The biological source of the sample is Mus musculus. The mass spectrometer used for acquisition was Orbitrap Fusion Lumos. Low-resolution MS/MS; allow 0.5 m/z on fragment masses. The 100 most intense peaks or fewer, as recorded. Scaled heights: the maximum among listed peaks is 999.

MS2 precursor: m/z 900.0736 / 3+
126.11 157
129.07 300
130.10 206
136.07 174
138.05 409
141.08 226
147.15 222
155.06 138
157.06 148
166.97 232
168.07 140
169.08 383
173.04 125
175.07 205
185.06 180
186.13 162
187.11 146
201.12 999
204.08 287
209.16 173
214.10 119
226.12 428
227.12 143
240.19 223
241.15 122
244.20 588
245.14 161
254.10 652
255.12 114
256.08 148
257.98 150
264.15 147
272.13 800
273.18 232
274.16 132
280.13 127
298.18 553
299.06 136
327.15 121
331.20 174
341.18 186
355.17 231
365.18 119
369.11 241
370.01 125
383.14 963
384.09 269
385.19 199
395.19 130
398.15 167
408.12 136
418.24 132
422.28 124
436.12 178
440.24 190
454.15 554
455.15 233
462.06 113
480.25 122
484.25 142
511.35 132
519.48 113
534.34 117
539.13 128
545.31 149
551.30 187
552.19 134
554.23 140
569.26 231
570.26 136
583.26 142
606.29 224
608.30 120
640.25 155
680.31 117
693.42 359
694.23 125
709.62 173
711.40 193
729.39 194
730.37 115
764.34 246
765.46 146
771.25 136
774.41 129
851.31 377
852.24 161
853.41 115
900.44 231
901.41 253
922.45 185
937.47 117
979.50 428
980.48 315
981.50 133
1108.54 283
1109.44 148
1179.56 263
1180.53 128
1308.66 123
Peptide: (-h2o)-EAAEAEPAEPSSPAAEAEGASASSTSSPK (0.99)
Formula: C110H172N30O49 | Monoisotopic mass: 2697.1889 Da | Matched intensity: 40% | Cleavages seen: 19 of 28 | Neutral mass: 2697.199 Da | Stretches of unproven order: E1-A3, A8-S12, P13-A15, S24-T25
Ion assignments: 129.07: y1-H2O | 147.15: y1 | 155.06: a2 | 226.12: a3 or y2-H2O | 244.20: y2 | 254.10: b3 | 331.20: y3 | 355.17: a4 | 365.18: b4-H2O | 383.14: b4 | 384.09: b4 isotope | 418.24: y4 | 454.15: b5 | 455.15: b5 isotope | 583.26: b6 | 606.29: y6 | 680.31: b7 | 693.42: y7 | 694.23: y7 isotope | 764.34: y8 | 765.46: y8 isotope | 774.41: y17^2 | 851.31: y9 | 852.24: y9 isotope | 922.45: y10 | 979.50: y11 | 980.48: y11 isotope | 1108.54: y12 | 1109.44: y12 isotope | 1179.56: y13 | 1180.53: y13 isotope | 1308.66: y14